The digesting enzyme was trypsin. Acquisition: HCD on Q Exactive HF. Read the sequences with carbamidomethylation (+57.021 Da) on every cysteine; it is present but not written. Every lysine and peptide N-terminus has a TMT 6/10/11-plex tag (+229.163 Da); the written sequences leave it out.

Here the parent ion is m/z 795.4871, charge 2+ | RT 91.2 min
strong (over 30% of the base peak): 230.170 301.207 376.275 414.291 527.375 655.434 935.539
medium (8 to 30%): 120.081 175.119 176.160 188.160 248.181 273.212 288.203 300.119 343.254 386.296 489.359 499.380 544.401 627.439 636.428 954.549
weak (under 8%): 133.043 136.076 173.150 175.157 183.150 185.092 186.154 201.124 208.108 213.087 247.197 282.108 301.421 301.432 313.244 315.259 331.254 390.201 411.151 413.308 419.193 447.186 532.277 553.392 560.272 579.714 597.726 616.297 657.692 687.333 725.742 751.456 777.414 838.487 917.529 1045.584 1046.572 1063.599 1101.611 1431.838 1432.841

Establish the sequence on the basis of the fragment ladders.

The precursor ion (m/z 795.4871, charge 2+) has a neutral mass of 1588.960 Da.

The y series goes from the C-terminus, and its starting value is water plus a proton (19.018):
y1 376.275: +357.257 = K(+229.16)
y2 489.359: +113.084 = L/I
y3 636.428: +147.069 = F
y4 751.456: +115.028 = D
y5 838.487: +87.031 = S
y6 935.539: +97.052 = P
y7 1063.599: +128.060 = Q
Remainder from the last y ion to MH+: 526.37 = an unread stretch

b ions in order from the N-terminus, measured from a proton (1.007):
b1 301.207: +300.200 = A with the terminal +229.16
b2 414.291: +113.084 = L/I
b3 527.375: +113.084 = L/I
b4 655.434: +128.059 = Q
b 954.549: +299.115 = an unread stretch
b 1101.611: +147.062 = F
Step from the last b ion to MH+ less water: 470.35 = a mass that would fit K(+229.16) + L/I

The peptide in the match is ALLQPSDFLK, at 1588.959 Da by calculation. The steps do not tell L from I, so the letters chosen there are not shown by the ladders.

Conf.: 99%
Marked peaks: 376.275 = y1 +K, 489.359 = y2 +L, 636.428 = y3 +F, 751.456 = y4 +D, 838.487 = y5 +S, 935.539 = y6 +P, 1063.599 = y7 +Q, 301.207 = b1 +A, 414.291 = b2 +L, 527.375 = b3 +L, 655.434 = b4 +Q, 954.549 = b7 +PSD, 1101.611 = b8 +F, 917.529 = y6-H2O, 1045.584 = y7-H2O, 1046.572 = y7-NH3, 273.212 = a1, 386.296 = a2, 499.380 = a3, 627.439 = a4, 185.092 = int PS, 282.108 = int PSD-H2O, 300.119 = int PSD, 447.186 = int PSDF, 560.272 = int PSDFL, 120.081 = immonium F, 230.170 = intact tag